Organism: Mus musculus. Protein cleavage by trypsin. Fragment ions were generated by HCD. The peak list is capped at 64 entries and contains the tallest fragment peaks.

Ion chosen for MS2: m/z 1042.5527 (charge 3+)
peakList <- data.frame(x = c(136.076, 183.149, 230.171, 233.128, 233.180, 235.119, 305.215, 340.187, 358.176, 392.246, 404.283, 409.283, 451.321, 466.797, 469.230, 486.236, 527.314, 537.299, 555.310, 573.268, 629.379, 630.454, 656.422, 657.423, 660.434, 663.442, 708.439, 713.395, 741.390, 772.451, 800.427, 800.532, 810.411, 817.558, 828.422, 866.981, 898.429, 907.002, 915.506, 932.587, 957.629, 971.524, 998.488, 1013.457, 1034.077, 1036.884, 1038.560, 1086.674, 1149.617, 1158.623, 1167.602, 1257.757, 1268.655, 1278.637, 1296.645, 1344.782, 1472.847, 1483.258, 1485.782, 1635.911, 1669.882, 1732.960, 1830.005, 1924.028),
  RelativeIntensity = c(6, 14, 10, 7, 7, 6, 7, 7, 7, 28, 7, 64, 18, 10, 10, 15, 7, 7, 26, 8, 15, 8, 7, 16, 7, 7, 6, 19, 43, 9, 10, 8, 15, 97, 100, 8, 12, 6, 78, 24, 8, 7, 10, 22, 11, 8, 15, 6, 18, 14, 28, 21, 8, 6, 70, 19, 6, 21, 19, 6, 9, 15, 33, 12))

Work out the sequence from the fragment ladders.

The precursor's neutral mass is 3124.636 Da, given m/z 1042.5527 and charge 3+.

y ions in order from the C-terminus, measured from water plus a proton (19.018):
y1 451.321: +432.303 = K(+304.21)
y(n) 817.558: +366.237 = an unresolved gap
y(n) 932.587: +115.029 = D
y(n) 1257.757: +325.170 = an unresolved gap
y(n) 1344.782: +87.025 = S
y(n) 1472.847: +128.065 = Q
y(n) 1635.911: +163.064 = Y
y(n) 1732.960: +97.049 = P
y(n) 1830.005: +97.045 = P
Last y ion to MH+: 1295.64 = an unresolved gap

b series, N-terminal residue first, counted from a proton (1.007):
b1 392.246: +391.239 = S with the terminal +304.21
b2 555.310: +163.064 = Y
b3 741.390: +186.080 = W
b4 828.422: +87.032 = S
b6 1038.560: +210.138 = possibly L/I + P (order not shown)
b7 1167.602: +129.042 = E
b8 1296.645: +129.043 = E

From these steps alone: [TMTpro]-SYWS<210.138>EEPPYQS<325.170>D<366.237>K[TMTpro].

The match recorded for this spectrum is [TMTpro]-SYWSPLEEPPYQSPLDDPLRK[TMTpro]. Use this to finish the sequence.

PL weighs 210.137, for the gap of 210.138.
PLD weighs 325.164, for the gap of 325.170.
PLR weighs 366.238, for the gap of 366.237.
Whole peptide: calculated 3124.637 Da, measured 3124.636.

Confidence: secure, 99%
Explained peaks: y1 +K[TMTpro] 451.32 | y4 +PLR 817.56 | y4^2+ 409.28 | y5 +D 932.59 | y5^2+ 466.80 | y8 +PLD 1257.76 | y8^2+ 629.38 | y9 +S 1344.78 | y10 +Q 1472.85 | y11 +Y 1635.91 | y12 +P 1732.96 | y12^2+ 866.98 | y13 +P 1830.01 | y13^2+ 915.51 | y17^2+ 1149.62 | b1 +[TMTpro]-S 392.25 | b2 +Y 555.31 | b3 +W 741.39 | b4 +S 828.42 | b6 +PL 1038.56 | b7 +E 1167.60 | b8 +E 1296.65 | y4-NH3 800.53 | y13-NH3^2+ 907.00 | y14-NH3^2+ 971.52 | b2-H2O 537.30 | b4-H2O 810.41 | b8-H2O 1278.64 | a2 527.31 | a3 713.40 | a4 800.43 | a8 1268.66 | precursor-NH3^3+ 1036.88 | internal PLE 340.19 | internal PPY 358.18 | internal PLEE 469.23 | internal PPYQ 486.24 | internal PPYQS 573.27 | imm Y 136.08 | cleaved tag 305.22